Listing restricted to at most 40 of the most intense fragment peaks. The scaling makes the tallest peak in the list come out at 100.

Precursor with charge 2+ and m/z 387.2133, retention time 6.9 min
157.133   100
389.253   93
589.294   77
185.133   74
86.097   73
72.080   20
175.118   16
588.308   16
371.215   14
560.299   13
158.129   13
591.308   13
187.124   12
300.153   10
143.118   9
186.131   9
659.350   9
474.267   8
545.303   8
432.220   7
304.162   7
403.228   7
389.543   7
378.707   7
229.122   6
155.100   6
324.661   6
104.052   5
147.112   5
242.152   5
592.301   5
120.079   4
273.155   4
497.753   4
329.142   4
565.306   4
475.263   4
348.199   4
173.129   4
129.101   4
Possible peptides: {"ALDAVER": "90%"}
Share of listed intensity explained: 47%
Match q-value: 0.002
Organism: Methylotuvimicrobium alcaliphilum
Order not shown by the fragments: A1-L2
Fragment annotation: 72.080 [immonium V] | 86.097 [immonium L/I] | 157.133 [a2] | 175.118 [y1] | 229.122 [y4-NH3(2+)] | 300.153 [b3] | 304.162 [y2] | 403.228 [y3] | 474.267 [y4] | 589.294 [y5]
Another precursor seems to contribute: LAGVGEAR/2 at m/z 386.72, with 242.152 [b3] | 432.220 [y4] | 588.308 [y6] | 659.350 [y7]

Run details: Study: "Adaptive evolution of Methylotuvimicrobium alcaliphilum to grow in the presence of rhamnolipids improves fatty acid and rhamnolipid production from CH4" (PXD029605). The sample was taken from Methylotuvimicrobium alcaliphilum 20Z. The sample: material: cells; medium: Pi medium with methane. Proteolysis was carried out with trypsin. These spectra were measured on 6550 iFunnel Q-TOF LC/MS.